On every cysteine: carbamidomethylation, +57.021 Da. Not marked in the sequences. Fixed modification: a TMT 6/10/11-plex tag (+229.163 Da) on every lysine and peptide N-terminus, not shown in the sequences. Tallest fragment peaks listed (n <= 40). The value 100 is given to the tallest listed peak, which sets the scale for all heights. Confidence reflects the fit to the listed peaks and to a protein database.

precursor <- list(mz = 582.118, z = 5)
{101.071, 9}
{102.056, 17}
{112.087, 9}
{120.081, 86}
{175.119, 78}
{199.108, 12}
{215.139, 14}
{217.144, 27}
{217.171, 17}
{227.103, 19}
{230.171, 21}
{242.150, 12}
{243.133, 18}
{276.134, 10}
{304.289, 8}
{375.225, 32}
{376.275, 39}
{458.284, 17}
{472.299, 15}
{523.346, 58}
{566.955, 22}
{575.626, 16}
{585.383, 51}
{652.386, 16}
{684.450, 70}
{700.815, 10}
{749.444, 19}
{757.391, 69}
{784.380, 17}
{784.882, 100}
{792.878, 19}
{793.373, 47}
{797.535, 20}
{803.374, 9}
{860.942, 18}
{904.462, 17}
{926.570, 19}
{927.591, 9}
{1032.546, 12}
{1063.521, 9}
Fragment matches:
376.275  y1+
523.346  y2+
652.386  y3+
749.444  y4+
375.225  y4++
1032.546  y7+
472.299  b2+
585.383  b3+
684.450  b4+
797.535  b5+
926.570  b6+
199.108  internal EP-CO
215.139  internal IE-CO
227.103  internal EP
243.133  internal IE
102.056  immonium E
120.081  immonium F
230.171  intact tag
First choice: ELLVIELSDNPGVHEPGEPEFK, 0.90
Mods: only the fixed ones; Formula: C126[13C]8H210N28[15N]2O41; Matched intensity: 49%; Bond coverage: 10 of 21; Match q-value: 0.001; Protein match: Carboxypeptidase E (Cpe, P15087); Residues: 87-108; Observed mass: 2905.554 Da

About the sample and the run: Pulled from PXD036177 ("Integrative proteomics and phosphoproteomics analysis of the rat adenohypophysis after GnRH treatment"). The sample is from Rattus norvegicus. Digest: trypsin. Run on Q Exactive HF, fragmented with HCD.